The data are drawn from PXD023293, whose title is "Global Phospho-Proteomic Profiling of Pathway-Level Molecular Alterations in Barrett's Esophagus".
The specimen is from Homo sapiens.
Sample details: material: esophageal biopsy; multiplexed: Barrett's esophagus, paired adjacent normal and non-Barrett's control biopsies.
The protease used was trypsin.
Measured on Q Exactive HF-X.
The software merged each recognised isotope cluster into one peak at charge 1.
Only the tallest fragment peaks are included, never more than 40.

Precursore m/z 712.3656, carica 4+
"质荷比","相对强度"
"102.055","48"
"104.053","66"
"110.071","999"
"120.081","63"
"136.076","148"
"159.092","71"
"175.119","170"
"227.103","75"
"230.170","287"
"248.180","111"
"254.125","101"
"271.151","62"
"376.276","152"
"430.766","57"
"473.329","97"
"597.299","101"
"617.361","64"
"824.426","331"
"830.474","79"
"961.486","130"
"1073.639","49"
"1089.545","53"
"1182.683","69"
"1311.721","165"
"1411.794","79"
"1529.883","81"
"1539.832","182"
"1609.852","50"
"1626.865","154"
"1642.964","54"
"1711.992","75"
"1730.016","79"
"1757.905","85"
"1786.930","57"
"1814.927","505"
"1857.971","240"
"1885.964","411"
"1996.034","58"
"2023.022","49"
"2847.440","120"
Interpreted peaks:
102.055  imm. E
104.053  imm. M
110.071  imm. H
136.076  imm. Y
175.119  y1
230.170  cleaved tag
254.125  b2-17
271.151  b2
597.299  y5
824.426  y7
961.486  y8
1089.545  y10
1182.683  b9
1311.721  b10
1539.832  b12
1609.852  b13-17
1626.865  b13
1757.905  b14
1786.930  a15
1814.927  b15
1857.971  a16
1885.964  b16
2023.022  b17
Ranking: {"NRPGSALEK[+229.1629]EVESMGAHLNAYSTR": 0.90}
PTMs: a TMT 6/10/11-plex tag on K9; Chemical formula: C117[13C]4H197N36[15N]O40S; Error: -0.4 ppm; Share of listed intensity explained: 77%; Backbone bonds with an ion: 11 of 23; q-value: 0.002; Protein match: Cytochrome b-c1 complex subunit 1, mitochondrial (UQCRC1, P31930); Residues: 103-126; Organism: Homo sapiens